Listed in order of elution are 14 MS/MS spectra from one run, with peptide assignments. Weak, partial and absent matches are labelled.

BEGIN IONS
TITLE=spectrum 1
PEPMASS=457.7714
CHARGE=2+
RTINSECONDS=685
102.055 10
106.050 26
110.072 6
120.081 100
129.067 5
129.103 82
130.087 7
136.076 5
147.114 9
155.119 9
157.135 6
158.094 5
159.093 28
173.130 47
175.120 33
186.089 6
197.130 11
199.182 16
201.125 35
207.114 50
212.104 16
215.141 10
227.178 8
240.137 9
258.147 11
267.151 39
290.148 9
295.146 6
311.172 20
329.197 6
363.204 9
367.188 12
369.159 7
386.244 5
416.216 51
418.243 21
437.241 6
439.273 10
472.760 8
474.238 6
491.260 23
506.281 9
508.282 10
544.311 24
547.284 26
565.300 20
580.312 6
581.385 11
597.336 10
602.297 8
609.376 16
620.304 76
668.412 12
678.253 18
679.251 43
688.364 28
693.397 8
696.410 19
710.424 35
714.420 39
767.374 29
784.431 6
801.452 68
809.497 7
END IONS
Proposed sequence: LLANVQEK (very likely)
Bond coverage: 3 of 7; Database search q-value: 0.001; Neutral mass: 913.528 Da; Order taken from the database: A3-E7
Fragment ions:
y1	147.114
y6	688.364
y7	801.452
b2	227.178
y1-H2O	129.103
y1-NH3	130.087
y2-H2O	258.147
y7-NH3	784.431
a2	199.182
imm(E)	102.055

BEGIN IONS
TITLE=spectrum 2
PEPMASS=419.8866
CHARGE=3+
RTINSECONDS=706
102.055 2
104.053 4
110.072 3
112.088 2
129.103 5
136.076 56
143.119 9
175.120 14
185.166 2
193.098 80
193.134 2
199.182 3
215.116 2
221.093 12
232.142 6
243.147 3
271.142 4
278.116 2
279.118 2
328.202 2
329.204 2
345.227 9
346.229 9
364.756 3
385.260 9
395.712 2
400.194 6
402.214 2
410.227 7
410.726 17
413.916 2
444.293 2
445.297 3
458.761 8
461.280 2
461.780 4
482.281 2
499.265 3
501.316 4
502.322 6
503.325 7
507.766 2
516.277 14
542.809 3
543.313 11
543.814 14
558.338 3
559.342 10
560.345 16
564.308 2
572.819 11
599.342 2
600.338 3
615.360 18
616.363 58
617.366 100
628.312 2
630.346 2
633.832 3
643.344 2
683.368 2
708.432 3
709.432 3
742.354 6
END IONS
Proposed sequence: RNEVENMPLR (very likely)
Bond coverage: 6 of 9; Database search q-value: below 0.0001; Neutral mass: 1256.638 Da; Order taken from the database: R1-E3, P8-L9
Fragment ions:
y1	175.120
y3	385.260
y3(2+)	193.134
y5	630.346
b3	400.194
b4	499.265
b5	628.312
b6	742.354
imm(E)	102.055
imm(M)	104.053
imm(R-NH3)	112.088

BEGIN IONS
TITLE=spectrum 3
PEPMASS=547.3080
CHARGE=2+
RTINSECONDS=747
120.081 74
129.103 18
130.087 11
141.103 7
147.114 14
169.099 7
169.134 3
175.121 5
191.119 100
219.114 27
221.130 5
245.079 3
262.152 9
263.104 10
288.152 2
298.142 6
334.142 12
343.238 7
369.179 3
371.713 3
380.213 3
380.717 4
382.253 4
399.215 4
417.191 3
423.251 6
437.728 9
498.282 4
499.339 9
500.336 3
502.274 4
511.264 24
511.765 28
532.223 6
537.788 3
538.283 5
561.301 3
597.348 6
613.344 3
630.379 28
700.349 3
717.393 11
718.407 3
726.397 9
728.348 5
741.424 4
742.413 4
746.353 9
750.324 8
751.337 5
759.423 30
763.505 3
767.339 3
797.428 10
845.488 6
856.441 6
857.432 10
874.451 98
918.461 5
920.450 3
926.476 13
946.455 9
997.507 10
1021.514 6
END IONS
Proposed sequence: TFKGVLADSR (near certain)
Bond coverage: 5 of 9; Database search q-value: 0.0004; Neutral mass: 1092.601 Da; Order taken from the database: T1-F2, G4-V5, L6-D8
Fragment ions:
y1	175.121
y2	262.152
y5	561.301
y7	717.393
y8	845.488
y8(2+)	423.251
a2	221.130
imm(F)	120.081
Likely also present: AFDEMRPVK (2+), giving y1 147.114, b2 219.114, b3 334.142, y3 343.238, y4 499.339, y5 630.379, b6 750.324, y6 759.423, y7 874.451, b8 946.455, y8 1021.514

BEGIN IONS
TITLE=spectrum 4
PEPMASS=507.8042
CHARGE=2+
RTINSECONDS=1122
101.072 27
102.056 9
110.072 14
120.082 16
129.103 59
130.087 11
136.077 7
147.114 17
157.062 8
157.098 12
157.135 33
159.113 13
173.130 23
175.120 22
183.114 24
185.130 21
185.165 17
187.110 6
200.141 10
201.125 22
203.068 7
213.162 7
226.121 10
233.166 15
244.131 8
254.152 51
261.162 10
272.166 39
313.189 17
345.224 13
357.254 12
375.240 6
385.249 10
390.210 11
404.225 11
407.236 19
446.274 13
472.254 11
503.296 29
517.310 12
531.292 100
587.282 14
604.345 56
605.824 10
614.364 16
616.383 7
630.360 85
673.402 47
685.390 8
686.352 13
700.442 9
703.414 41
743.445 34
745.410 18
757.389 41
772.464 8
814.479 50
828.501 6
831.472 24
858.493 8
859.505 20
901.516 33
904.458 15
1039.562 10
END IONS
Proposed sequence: LSALVGEAVR (near certain)
Bond coverage: 7 of 9; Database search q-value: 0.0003; Neutral mass: 1013.594 Da; Order taken from the database: G6-E7, A8-V9
Fragment ions:
y1	175.120
y3	345.224
y5	531.292
y6	630.360
y7	743.445
y8	814.479
y9	901.516
b2	201.125
b4	385.249
b2-H2O	183.114
b3-H2O	254.152
a2	173.130
a4	357.254
imm(E)	102.056

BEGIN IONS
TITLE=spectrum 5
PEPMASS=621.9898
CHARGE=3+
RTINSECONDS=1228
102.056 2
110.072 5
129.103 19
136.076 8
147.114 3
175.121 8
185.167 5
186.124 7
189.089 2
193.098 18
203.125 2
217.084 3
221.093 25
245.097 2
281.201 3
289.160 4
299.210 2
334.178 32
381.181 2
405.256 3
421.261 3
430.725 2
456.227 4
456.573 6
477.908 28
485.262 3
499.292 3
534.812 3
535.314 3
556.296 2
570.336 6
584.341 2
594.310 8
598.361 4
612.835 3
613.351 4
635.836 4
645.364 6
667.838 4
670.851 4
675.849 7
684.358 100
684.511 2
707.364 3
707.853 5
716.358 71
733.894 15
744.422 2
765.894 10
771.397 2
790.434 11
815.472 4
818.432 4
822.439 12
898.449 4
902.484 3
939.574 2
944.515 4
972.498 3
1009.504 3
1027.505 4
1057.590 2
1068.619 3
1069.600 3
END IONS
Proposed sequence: GYLVPM(+15.99)VVEQTNRGER (very likely)
Bond coverage: 7 of 15; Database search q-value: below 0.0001; Neutral mass: 1862.948 Da; Order taken from the database: G1-Y2, V7-E9, Q10-E15
Fragment ions:
y1	175.121
y7(2+)	430.725
y10(2+)	594.310
y11(2+)	667.838
y12(2+)	716.358
y13(2+)	765.894
y14(2+)	822.439
b2	221.093
b3	334.178
y11-CH4SO(2+)	635.836
y12-CH4SO(2+)	684.358
y12-H2O(2+)	707.364
y12-NH3(2+)	707.853
y13-CH4SO(2+)	733.894
y14-CH4SO(2+)	790.434
a2	193.098
imm(E)	102.056
imm(Y)	136.076
Likely also present: GKIEAVGGKVEVG (2+), giving b2 186.124, b3 299.210, b5 499.292, b6 598.361, y7 645.364, y9 815.472, b10 939.574, y10 944.515, y11 1057.590, b11 1068.619

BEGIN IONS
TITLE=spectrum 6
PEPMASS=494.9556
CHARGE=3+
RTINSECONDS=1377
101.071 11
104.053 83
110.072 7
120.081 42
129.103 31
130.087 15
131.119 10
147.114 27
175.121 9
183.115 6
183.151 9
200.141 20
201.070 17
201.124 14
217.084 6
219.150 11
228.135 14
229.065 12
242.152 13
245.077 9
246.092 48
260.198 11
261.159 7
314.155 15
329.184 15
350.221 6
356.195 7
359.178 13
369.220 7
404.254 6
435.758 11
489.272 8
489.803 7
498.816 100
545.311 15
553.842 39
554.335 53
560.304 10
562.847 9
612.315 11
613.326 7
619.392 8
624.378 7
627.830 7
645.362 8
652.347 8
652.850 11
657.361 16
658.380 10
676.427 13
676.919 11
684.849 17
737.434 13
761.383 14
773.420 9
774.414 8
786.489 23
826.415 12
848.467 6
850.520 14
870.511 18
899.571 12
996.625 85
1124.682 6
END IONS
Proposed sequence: MNIQPLGDRVVIK (near certain)
Bond coverage: 7 of 12; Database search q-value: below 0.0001; Neutral mass: 1481.845 Da; Order taken from the database: M1-N2, G7-V11
Fragment ions:
y1	147.114
y2	260.198
y7	786.489
y8	899.571
y9	996.625
y9(2+)	498.816
y10	1124.682
y10(2+)	562.847
y11(2+)	619.392
b2	246.092
b3	359.178
y1-H2O	129.103
y1-NH3	130.087
y10-H2O(2+)	553.842
y10-NH3(2+)	554.335
b2-NH3	229.065
internal NI-CO	200.141
internal NI	228.135
internal IQ	242.152
internal NIQ	356.195
imm(Q)	101.071
imm(M)	104.053

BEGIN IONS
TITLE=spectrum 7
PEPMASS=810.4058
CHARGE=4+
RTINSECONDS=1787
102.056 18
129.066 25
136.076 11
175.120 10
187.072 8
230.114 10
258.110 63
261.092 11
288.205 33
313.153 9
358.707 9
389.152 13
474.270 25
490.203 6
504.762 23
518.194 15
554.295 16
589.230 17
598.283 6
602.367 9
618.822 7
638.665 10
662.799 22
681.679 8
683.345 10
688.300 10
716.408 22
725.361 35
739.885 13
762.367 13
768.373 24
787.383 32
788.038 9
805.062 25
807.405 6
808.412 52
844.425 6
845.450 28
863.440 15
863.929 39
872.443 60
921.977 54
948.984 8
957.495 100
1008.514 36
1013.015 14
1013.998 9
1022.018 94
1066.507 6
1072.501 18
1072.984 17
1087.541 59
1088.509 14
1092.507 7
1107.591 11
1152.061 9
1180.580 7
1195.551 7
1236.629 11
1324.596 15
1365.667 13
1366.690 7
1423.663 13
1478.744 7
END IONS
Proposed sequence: TQISLEDAHKVDPNYQLDDIVENEVTPR (toss-up)
Neutral mass: 3237.594 Da
Fragment ions:
y1	175.120
y7	844.425
b2	230.114
b7	787.383
imm(E)	102.056
imm(Y)	136.076
Likely also present: AGEMEAVQHLEEVYENKGEIR (3+), giving b2 129.066, b3 258.110, y2 288.205, b4 389.152, y4 474.270, b5 518.194, b6 589.230, b7 688.300, y6 716.408, y7 845.450, y8 1008.514, y10 1236.629, y11 1365.667, y12 1478.744

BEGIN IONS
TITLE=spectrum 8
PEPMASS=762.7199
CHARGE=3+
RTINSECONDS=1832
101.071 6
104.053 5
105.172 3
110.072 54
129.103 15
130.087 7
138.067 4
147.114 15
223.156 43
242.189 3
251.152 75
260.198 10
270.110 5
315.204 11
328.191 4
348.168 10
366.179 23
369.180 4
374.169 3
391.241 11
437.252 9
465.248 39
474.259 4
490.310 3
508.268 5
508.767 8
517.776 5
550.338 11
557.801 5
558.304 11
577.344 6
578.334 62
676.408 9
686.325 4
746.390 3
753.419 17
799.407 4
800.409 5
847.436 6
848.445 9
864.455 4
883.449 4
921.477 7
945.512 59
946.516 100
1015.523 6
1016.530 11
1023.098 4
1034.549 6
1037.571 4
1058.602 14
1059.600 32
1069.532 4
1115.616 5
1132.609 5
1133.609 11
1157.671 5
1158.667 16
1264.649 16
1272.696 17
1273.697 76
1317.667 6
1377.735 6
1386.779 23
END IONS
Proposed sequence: SGQTAGGPITVTFWHSMGGVPAK (very likely)
Bond coverage: 8 of 22; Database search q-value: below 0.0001; Neutral mass: 2285.138 Da; Order taken from the database: S1-T4, P8-F13, S16-V20, P21-A22
Fragment ions:
y1	147.114
y3	315.204
y8	746.390
y9	883.449
y10	1069.532
y16(2+)	864.455
y18(2+)	921.477
b4	374.169
y1-H2O	129.103
y1-NH3	130.087
imm(Q)	101.071
imm(M)	104.053
imm(H)	110.072
Likely also present: HLDVLPGDVSVMLK (2+), giving b2 251.152, y2 260.198, b3 366.179, y3 391.241, b4 465.248, y4 490.310, y5 577.344, b5 578.334, y6 676.408, b8 847.436, y9 945.512, y10 1058.602, b11 1132.609, y11 1157.671, y12 1272.696

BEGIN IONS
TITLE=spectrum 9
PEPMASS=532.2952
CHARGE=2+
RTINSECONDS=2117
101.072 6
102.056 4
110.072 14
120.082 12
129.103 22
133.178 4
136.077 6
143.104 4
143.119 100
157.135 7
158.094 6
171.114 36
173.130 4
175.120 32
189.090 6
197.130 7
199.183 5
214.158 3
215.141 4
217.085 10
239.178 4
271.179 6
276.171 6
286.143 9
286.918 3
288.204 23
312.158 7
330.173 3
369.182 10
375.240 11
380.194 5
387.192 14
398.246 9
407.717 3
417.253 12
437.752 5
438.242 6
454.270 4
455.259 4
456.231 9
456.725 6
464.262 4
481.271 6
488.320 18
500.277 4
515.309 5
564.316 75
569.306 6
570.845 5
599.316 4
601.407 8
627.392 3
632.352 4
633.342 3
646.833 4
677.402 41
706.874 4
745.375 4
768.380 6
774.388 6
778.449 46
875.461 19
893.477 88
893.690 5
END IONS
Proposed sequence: GLDTLFELR (near certain)
Bond coverage: 7 of 8; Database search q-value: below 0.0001; Neutral mass: 1062.576 Da; Order taken from the database: G1-L2
Fragment ions:
y1	175.120
y2	288.204
y3	417.253
y4	564.316
y5	677.402
y6	778.449
y7	893.477
b2	171.114
b3	286.143
b4	387.192
b5	500.277
y1-NH3	158.094
y2-NH3	271.179
y7-H2O	875.461
b4-H2O	369.182
a2	143.119
internal DT-CO	189.090
internal TL-H2O	197.130
internal TL	215.141
internal DT	217.085
imm(E)	102.056
imm(F)	120.082
Likely also present: ELHPSIHLAVEDGQILVTR (4+), giving y2 276.171, y3 375.240, b3 380.194, y4 488.320, y5 601.407

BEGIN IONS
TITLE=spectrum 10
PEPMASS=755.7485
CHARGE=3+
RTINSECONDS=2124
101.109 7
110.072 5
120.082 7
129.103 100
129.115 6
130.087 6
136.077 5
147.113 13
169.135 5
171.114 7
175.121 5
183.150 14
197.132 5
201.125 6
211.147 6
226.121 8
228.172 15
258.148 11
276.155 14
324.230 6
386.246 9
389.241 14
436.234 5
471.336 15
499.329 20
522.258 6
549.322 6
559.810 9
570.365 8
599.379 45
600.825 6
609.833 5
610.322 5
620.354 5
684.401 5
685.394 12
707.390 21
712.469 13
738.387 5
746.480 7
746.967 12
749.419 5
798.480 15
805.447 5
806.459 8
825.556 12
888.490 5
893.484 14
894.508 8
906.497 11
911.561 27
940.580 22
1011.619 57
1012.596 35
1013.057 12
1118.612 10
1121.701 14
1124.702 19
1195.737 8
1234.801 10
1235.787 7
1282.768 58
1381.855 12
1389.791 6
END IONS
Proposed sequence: AGIPVMGHIGLTPQSVSALGGFR (very likely)
Bond coverage: 9 of 22; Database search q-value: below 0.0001; Neutral mass: 2264.224 Da; Order taken from the database: A1-L11, P13-Q14, G20-F22
Fragment ions:
y1	175.121
y4	436.234
y5	549.322
y6	620.354
y7	707.390
y8	806.459
y9	893.484
y11	1118.612
y11(2+)	559.810
y12(2+)	610.322
b19-H2O(2+)	906.497
imm(H)	110.072
imm(F)	120.082
imm(R)	129.115

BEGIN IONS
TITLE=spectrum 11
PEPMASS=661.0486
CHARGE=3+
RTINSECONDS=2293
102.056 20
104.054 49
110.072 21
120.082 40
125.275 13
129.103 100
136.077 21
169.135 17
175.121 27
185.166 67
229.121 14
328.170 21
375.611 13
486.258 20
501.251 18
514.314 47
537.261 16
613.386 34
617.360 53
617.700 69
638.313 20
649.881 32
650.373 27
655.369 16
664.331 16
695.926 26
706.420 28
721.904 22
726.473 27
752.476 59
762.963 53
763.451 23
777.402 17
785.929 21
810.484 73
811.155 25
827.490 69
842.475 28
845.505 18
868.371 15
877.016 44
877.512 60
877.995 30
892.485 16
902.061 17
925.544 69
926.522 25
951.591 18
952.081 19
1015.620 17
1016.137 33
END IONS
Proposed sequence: MPVELLSELDKLVGPGKR (near certain)
Bond coverage: 10 of 17; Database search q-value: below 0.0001; Neutral mass: 1980.124 Da; Order taken from the database: S7-K11, G14-K17
Fragment ions:
y1	175.121
y5	514.314
y6	613.386
y7	726.473
y12(2+)	649.881
y13(2+)	706.420
y14(2+)	762.963
y15(2+)	827.490
y16(2+)	877.016
y17(2+)	925.544
b3	328.170
y9-H2O	951.591
prec-NH3(3+)	655.369
internal ELDK	486.258
imm(E)	102.056
imm(M)	104.054
y16(2+)+i	877.512

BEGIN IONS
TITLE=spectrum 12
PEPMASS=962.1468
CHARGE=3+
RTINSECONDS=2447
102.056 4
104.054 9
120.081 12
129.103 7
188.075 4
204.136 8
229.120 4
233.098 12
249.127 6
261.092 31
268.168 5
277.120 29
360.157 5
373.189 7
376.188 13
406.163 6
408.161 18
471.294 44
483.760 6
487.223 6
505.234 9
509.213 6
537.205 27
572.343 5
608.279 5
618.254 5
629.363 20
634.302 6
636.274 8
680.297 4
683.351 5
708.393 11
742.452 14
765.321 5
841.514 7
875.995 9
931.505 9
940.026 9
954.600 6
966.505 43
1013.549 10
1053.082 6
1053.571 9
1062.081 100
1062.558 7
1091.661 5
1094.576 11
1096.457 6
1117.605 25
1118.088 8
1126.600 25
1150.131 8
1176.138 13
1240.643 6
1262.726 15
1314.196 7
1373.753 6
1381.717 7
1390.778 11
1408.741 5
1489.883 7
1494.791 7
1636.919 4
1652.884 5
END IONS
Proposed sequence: TSESQFTEGEPVALSNLQPGDLVFYR (toss-up)
Neutral mass: 2883.419 Da
Fragment ions:
y8(2+)	483.760
y9	1094.576
y12	1408.741
y22(2+)	1240.643
b6	680.297
b10	1096.457
imm(E)	102.056
imm(F)	120.081

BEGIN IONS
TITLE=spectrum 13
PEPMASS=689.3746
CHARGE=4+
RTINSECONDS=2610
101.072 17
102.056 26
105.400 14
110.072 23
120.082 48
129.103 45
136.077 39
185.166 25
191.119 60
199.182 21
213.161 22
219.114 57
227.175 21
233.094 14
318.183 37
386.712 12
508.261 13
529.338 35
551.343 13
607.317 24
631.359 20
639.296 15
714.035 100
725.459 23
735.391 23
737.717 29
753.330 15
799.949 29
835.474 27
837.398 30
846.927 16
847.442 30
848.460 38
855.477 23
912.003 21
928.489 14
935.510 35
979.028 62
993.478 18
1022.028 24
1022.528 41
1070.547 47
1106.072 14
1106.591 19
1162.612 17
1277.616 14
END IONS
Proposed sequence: AFVILAPGYEASEELKKELQEYVK (very likely)
Bond coverage: 6 of 23; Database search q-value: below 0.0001; Neutral mass: 2753.469 Da; Order taken from the database: A1-F2, G8-K24
Fragment ions:
y17(2+)	1022.028
y18(2+)	1070.547
y18(3+)	714.035
y19(2+)	1106.072
y19(3+)	737.717
y20(2+)	1162.612
b2	219.114
b3	318.183
y1-H2O	129.103
a2	191.119
imm(Q)	101.072
imm(E)	102.056
imm(F)	120.082
imm(Y)	136.077
y17(2+)+i	1022.528

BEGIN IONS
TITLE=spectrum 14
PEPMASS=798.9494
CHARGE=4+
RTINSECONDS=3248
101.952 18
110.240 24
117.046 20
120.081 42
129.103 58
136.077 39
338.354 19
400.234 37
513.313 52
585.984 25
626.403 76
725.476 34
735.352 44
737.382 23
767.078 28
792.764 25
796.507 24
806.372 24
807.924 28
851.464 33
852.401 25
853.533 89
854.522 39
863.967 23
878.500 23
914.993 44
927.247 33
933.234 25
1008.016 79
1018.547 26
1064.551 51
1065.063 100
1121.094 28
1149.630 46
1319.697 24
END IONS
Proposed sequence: VKTLMSNAYNLAHSVAQADLLVGAVLIPGAR (very likely)
Bond coverage: 10 of 30; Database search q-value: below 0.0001; Neutral mass: 3191.768 Da; Order taken from the database: V1-Q17, A18-D19, P28-R31
Fragment ions:
y4	400.234
y5	513.313
y6	626.403
y7	725.476
y8	796.507
y9	853.533
b17(2+)	914.993
b19(2+)	1008.016
b20(2+)	1064.551
b21(2+)	1121.094
imm(Y)	136.077

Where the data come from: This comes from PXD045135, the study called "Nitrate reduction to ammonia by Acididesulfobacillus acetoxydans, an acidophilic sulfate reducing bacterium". Material from Acididesulfobacillus acetoxydans was analysed. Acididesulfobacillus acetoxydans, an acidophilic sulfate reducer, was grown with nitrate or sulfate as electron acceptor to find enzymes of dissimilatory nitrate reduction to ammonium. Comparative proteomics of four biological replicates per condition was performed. Cells sonicated, proteins reduced, alkylated, captured by protein aggregation capture, trypsin digested, C8 cleanup; nanoLC EASY-nLC1000 C18 50 min gradient, Orbitrap Exploris 480 DDA, MaxQuant LFQ. Sample details: strain: DSM 29876; material: cells; medium: anoxic basal medium with glycerol and yeast extract; time: mid-exponential phase; treatment: nitrate as electron acceptor (20 mM nitrate). Proteolytic enzyme: trypsin. Acquired on Orbitrap Exploris 480 with HCD.